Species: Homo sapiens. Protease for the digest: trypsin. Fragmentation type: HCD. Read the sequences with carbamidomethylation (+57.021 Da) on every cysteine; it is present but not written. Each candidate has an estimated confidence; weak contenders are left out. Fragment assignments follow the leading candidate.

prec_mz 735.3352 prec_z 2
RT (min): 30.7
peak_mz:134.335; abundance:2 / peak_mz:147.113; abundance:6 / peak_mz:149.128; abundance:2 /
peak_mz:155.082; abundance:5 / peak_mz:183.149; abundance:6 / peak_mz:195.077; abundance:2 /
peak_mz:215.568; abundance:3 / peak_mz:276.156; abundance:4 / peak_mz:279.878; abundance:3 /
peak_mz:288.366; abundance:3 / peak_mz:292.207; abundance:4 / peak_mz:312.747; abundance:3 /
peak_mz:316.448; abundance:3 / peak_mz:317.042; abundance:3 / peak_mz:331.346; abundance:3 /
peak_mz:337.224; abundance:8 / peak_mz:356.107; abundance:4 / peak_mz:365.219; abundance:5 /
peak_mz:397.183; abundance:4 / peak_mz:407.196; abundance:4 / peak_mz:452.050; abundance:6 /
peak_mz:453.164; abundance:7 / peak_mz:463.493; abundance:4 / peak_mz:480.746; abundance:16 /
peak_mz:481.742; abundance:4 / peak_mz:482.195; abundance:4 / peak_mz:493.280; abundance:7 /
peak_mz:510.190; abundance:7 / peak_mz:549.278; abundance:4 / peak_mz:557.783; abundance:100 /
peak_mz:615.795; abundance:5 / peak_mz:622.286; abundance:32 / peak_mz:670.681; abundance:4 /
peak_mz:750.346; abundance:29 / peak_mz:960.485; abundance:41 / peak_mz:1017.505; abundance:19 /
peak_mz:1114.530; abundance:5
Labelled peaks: y1 +K at 147.11; y2 +E at 276.16; y3 +M at 407.20; y5 +SQ at 622.29; y6 +Q at 750.35; y8 +PI at 960.49; y8^2+ at 480.75; y9 +G at 1017.51; y10^2+ +P at 557.78; b3 +[Gln->pyro-Glu]-QED at 356.11; b4 +P at 453.16; internal PG at 155.08; internal PGPI at 365.22; internal PGPIQ at 493.28
Assignment: [Gln->pyro-Glu]-QEDPGPIQSQMEK, 0.99
Modified residues: cyclisation to pyroglutamate on the N-terminus
Formula: C61H96N16O24S
Precursor error: +3.7 ppm
Matched intensity: 75%
Cleavages seen: 8 of 12
Protein's organism: Homo sapiens
Precursor neutral mass: 1468.656 Da